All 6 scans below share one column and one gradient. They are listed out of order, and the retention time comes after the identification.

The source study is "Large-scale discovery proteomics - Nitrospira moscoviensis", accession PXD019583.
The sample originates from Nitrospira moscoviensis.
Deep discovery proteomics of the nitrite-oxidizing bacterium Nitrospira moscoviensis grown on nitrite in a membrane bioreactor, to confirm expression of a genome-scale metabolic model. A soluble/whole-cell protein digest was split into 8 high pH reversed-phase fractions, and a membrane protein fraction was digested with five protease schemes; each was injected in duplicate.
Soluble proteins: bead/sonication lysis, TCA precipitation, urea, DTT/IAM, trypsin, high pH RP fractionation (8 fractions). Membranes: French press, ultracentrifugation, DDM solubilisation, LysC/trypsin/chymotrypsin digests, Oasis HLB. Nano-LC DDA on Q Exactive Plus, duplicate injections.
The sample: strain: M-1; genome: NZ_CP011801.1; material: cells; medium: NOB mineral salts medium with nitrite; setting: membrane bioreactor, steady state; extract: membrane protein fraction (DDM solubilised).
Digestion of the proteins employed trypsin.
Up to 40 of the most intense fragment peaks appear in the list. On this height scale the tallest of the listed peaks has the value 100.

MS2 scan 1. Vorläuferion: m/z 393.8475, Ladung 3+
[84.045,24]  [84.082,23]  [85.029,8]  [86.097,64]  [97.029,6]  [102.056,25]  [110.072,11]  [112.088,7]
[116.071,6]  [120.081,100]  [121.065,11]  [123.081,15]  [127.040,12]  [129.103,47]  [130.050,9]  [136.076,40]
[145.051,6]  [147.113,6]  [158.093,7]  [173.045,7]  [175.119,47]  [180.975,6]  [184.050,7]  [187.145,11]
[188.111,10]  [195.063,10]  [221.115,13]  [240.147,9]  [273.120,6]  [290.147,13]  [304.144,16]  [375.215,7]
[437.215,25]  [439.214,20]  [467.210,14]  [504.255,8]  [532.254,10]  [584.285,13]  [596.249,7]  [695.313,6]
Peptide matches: {"RM(ox)YEFFDR": "99%"}
Ion assignments:
ion	m/z
imm(E-18)	84.045
imm(E)	102.056
imm(R-17)	112.088
imm(F)	120.081
imm(Y)	136.076
y1-17	158.093
y1	175.119
b2-64	240.147
y2-17	273.120
y2	290.147
b2	304.144
y3	437.215
a3	439.214
b3	467.210
b4-64	532.254
y4	584.285
b4	596.249
y5-18	695.313
Recorded at 18.5 min

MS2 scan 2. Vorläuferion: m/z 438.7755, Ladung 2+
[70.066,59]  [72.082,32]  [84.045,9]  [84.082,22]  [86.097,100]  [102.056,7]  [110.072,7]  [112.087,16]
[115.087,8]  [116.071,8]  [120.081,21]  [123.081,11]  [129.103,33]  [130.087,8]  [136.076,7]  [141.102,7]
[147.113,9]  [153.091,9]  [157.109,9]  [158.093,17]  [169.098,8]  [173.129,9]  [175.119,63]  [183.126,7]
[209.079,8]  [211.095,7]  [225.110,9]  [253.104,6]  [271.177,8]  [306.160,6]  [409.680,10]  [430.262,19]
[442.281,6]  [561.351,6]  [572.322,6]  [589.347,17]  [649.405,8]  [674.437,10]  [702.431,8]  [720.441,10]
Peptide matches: {"RALTFLR": "99%"}
Ion assignments:
ion	m/z
imm(L/I)	86.097
imm(R-17)	112.087
imm(F)	120.081
y1-18	157.109
y1-17	158.093
y1	175.119
y2-17	271.177
parent-17^2+	430.262
b4	442.281
a5	561.351
b5-17	572.322
b5	589.347
y5	649.405
a6	674.437
b6	702.431
y6	720.441
Recorded at 14.9 min

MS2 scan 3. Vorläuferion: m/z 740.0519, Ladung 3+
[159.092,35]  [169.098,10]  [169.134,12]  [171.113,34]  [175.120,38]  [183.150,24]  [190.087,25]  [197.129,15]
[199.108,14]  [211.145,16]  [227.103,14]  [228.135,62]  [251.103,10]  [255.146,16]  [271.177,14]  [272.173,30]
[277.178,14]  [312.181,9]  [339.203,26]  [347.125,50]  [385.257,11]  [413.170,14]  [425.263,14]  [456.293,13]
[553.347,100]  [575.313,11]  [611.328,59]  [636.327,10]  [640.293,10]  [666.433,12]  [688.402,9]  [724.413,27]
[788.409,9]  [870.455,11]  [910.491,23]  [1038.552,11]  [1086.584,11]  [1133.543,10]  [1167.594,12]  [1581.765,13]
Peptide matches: {"AVGAPLQADDLEQWIGELHR": "99%"}
Ion assignments:
ion	m/z
imm(W)	159.092
b2	171.113
y1	175.120
b3	228.135
y2	312.181
PLQ internal	339.203
y3	425.263
y5	611.328
PLQADD internal	640.293
y6	724.413
y7	910.491
y8	1038.552
y9	1167.594
y13	1581.765
Recorded at 37.5 min

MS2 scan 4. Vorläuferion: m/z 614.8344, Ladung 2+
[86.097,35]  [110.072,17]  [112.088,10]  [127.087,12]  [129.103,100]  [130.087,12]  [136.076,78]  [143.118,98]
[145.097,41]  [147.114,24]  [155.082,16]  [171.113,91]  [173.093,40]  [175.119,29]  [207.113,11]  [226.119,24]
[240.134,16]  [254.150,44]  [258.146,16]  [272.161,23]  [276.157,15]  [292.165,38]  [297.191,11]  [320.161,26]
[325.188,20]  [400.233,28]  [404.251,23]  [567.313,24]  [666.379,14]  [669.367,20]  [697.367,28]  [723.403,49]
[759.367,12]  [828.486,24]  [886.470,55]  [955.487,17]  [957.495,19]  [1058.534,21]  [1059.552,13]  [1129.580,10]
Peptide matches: {"VATAYGVYKEK": "99%"}
Ion assignments:
ion	m/z
y1-18	129.103
y1-17	130.087
imm(Y)	136.076
a2	143.118
AT-28 internal	145.097
y1	147.114
AT-18 internal	155.082
b2	171.113
AT internal	173.093
b3-18	254.150
y2-18	258.146
b3	272.161
y2	276.157
YK internal	292.165
YGV internal	320.161
b4-18	325.188
y3	404.251
y4	567.313
y5	666.379
y6	723.403
y7	886.470
y8	957.495
y9	1058.534
y10	1129.580
Recorded at 11.3 min

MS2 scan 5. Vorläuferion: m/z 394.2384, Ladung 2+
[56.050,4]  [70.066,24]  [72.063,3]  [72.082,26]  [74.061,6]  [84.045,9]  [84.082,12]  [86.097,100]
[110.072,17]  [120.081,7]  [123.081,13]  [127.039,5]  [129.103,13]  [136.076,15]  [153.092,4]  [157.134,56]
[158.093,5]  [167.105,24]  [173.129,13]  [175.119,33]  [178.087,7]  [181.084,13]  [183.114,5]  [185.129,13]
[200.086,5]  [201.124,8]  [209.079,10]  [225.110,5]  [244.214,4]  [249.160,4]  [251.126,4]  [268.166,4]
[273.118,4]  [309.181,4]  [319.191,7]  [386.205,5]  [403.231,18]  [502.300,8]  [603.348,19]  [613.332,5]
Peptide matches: {"ALTVLDR": "90%"}
Ion assignments:
ion	m/z
imm(V)	72.082
imm(T)	74.061
imm(L/I)	86.097
a2	157.134
y1-17	158.093
TV-28 internal	173.129
y1	175.119
TV-18 internal	183.114
b2	185.129
TV internal	201.124
b3-18	268.166
y2-17	273.118
y3-17	386.205
y3	403.231
y4	502.300
y5	603.348
Recorded at 14.8 min

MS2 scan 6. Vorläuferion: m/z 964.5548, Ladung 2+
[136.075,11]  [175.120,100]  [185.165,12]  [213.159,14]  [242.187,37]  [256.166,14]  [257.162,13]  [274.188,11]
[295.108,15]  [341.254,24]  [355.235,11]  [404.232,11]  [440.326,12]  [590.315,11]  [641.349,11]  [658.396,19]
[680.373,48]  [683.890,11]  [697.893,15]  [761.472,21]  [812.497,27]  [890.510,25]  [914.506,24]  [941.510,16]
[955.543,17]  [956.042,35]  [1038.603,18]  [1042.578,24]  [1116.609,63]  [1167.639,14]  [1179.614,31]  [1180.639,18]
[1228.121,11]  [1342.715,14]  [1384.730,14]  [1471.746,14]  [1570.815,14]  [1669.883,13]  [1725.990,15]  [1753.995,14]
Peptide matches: {"LKVVESRPEENLLFVR": "99%"}
Ion assignments:
ion	m/z
y1	175.120
b2	242.187
y2-17	257.162
y2	274.188
b3	341.254
y3-17	404.232
b4	440.326
b11^2+	641.349
y11^2+	680.373
b12^2+	697.893
y6	761.472
b7	812.497
y7	890.510
parent-18^2+	955.543
parent-17^2+	956.042
b9	1038.603
y9	1116.609
b10	1167.639
y11-17	1342.715
y12-17	1471.746
y13-17	1570.815
y14-17	1669.883
a15	1725.990
b15	1753.995
Recorded at 23.5 min